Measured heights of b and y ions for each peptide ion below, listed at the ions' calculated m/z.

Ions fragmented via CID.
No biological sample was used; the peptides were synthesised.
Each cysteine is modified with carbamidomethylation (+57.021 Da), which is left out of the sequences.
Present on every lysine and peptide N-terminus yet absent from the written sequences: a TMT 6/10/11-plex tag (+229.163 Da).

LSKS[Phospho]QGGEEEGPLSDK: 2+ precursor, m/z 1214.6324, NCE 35
BEGIN PEAKS
376.276  0.73 y1
430.286  0.01 b2
491.303  0.10 y2
578.335  0.12 y3
616.814  0.02 y9++
691.419  0.03 y4
787.544  0.17 b3
788.472  0.26 y5
820.900  0.03 b11++
845.493  1.00 y6
925.969  0.04 b13++
974.536  0.26 y7
999.993  0.02 y14++
1026.998  0.40 b15++
1043.509  0.15 y15++
1082.601  0.01 b5
1103.578  0.22 y8
1139.623  0.07 b6
1196.644  0.60 b7
1232.621  0.01 y9
1289.642  0.10 y10
1325.687  0.12 b8
1346.664  0.15 y11
1454.729  0.14 b9
1474.722  0.12 y12
1583.772  0.34 b10
1640.793  0.10 b11
1641.721  0.07 y13
1737.846  0.01 b12
1850.930  0.05 b13
1937.962  0.03 b14
1998.979  0.01 y14
END PEAKS

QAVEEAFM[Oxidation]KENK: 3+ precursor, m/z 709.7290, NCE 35
BEGIN PEAKS
490.319  0.50 y2
657.377  0.50 b4
671.384  0.50 y7++
786.419  0.50 b5
819.434  0.50 b10++
885.479  1.00 y11++
976.619  1.00 y4
END PEAKS

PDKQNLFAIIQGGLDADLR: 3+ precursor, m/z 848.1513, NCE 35
BEGIN PEAKS
288.203  0.09 y2
521.308  0.04 b5++
529.285  0.09 y10++
577.850  0.09 b6++
651.385  0.09 b7++
686.903  0.30 b8++
743.445  0.17 b9++
759.400  1.00 y7
799.508  0.09 b3
816.421  0.22 y8
927.566  0.04 b4
944.480  0.04 y9
1051.102  0.04 y17++
1057.564  0.09 y10
1128.125  0.09 b17++
END PEAKS

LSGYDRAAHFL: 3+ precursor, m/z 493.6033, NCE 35
BEGIN PEAKS
279.170  0.06 y2
357.706  0.02 y6++
461.253  0.03 b6++
532.290  0.07 b8++
600.820  1.00 b9++
674.354  0.03 b10++
765.398  0.02 b5
END PEAKS

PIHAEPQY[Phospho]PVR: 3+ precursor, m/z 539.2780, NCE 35
BEGIN PEAKS
175.119  0.03 y1
289.187  0.36 b3++
324.705  0.24 b4++
371.240  0.08 y3
389.226  0.67 b5++
420.194  1.00 y6++
437.753  0.03 b6++
440.307  0.19 b2
484.716  0.01 y7++
501.782  0.06 b7++
520.234  0.02 y8++
577.366  0.17 b3
588.763  0.01 y9++
614.270  0.09 y4
623.297  0.07 b8++
648.403  0.07 b4
671.823  0.02 b9++
721.358  0.03 b10++
777.446  0.47 b5
839.381  0.50 y6
1039.461  0.02 y8
END PEAKS